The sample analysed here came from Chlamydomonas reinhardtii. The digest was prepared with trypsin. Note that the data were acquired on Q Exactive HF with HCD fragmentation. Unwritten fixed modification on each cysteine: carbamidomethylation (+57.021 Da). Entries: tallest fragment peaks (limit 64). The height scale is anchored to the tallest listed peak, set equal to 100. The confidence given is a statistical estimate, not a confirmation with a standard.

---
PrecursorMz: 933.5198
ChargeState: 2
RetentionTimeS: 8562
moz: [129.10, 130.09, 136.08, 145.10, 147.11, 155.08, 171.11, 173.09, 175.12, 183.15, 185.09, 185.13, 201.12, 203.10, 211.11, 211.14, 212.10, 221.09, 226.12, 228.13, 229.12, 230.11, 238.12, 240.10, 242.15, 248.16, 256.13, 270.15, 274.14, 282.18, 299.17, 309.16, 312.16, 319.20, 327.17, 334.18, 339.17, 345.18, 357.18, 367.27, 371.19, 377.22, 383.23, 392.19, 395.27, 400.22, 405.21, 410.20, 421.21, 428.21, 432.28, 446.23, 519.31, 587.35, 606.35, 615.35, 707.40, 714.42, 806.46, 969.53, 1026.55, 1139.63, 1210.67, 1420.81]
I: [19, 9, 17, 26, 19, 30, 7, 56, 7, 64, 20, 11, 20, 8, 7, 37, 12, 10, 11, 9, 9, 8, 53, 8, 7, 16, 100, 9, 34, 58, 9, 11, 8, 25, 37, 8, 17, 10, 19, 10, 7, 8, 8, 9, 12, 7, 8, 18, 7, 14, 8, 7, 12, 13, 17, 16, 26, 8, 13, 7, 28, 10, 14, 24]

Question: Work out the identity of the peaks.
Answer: y1 147.11; y2 248.16; y3 319.20; y4 432.28; y5 519.31; y6 606.35; y7 707.40; y8 806.46; y9 969.53; y10 1026.55; y11 1139.63; y12 1210.67; y14 1420.81; b2 173.09; b3 274.14; b4 345.18; b5 446.23; y1-H2O 129.10; y1-NH3 130.09; b2-H2O 155.08; b3-H2O 256.13; b4-H2O 327.17; b5-H2O 428.21; a2 145.10; internal LG 171.11; internal PI-CO 183.15; internal TT-H2O 185.09; internal IA 185.13; internal VT 201.12; internal TT 203.10; internal PI 211.14; internal GY 221.09; internal ALG 242.15; internal ATP 270.15; internal PIA 282.18; internal LGY 334.18; internal TATP 371.19; internal ATPI 383.23; internal PIAL 395.27; internal ALGY 405.21; internal GYVT 421.21; internal PIALGY 615.35; imm. Y 136.08

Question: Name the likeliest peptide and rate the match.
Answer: ATTATPIALGYVTSSIATK 99%

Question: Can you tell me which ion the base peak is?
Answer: m/z 256.13 = b3-H2O; the first 3 residues (ATT), charge 1+ after loss of water.

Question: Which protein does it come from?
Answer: Uncharacterized protein (CHLRE_09g392867v5, A0A2K3DCH9), residues 1467 to 1485; it is shared, with other genes numbering 1.

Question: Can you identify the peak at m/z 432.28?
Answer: m/z 432.28 is assigned as y4, that is, the last 4 residues (IATK), charge 1+.